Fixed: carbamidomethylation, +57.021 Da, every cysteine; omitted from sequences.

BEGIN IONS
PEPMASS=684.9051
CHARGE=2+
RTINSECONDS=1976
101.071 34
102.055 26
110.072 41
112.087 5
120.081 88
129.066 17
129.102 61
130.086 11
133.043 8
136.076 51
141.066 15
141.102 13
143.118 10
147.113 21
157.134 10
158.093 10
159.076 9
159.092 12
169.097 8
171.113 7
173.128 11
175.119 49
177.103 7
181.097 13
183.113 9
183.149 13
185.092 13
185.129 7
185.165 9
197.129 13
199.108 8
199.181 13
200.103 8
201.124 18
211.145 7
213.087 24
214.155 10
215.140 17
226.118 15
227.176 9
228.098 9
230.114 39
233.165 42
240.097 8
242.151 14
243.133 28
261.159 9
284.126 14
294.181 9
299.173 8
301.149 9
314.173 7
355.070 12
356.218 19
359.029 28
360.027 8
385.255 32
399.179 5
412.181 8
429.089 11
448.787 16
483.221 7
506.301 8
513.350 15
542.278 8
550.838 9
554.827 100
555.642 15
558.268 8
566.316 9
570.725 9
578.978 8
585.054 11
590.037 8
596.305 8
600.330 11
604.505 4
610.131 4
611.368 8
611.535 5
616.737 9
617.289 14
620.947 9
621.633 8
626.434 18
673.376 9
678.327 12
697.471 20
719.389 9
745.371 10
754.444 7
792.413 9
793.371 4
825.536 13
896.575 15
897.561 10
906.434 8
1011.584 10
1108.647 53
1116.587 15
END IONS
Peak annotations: 554.83 = y(10)++; 120.08 = immonium F; 1108.65 = y(10)+; 175.12 = y(1)+; 233.17 = a(2)+; 101.07 = immonium Q; 385.26 = y(3)+; 697.47 = y(6)+; 626.43 = y(5)+; 448.79 = y(8)++; 513.35 = y(4)+; 284.13 = internal-PDA; 825.54 = y(7)+; 158.09 = y(1)-NH3+; 1011.58 = y(9)+; 261.16 = b(2)+; 611.37 = y(11)++; 412.18 = internal-PDAQ; 506.30 = y(9)++; 596.31 = internal-PDAQAL; 483.22 = internal-PDAQA; 112.09 = immonium R-NH3
Ranking:
1. FLPDAQALKPIR	confident, 99%
Modifications: none
Mass error: +2.3 ppm
Intensity explained: 36%
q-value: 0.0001
Species: Homo sapiens
Order taken from the database: P10-I11

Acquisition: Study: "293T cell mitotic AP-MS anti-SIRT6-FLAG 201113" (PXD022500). Sample: Homo sapiens. Conditions of this sample: strain: HEK293T; material: cells; treatment: paclitaxel (mitotic arrest); time: mitosis; medium: DMEM with 10% fetal bovine serum; extract: anti-FLAG immunoprecipitation, in-gel digest. Protease: trypsin. Peptides were fragmented with HCD and the spectra were recorded on Q Exactive HF.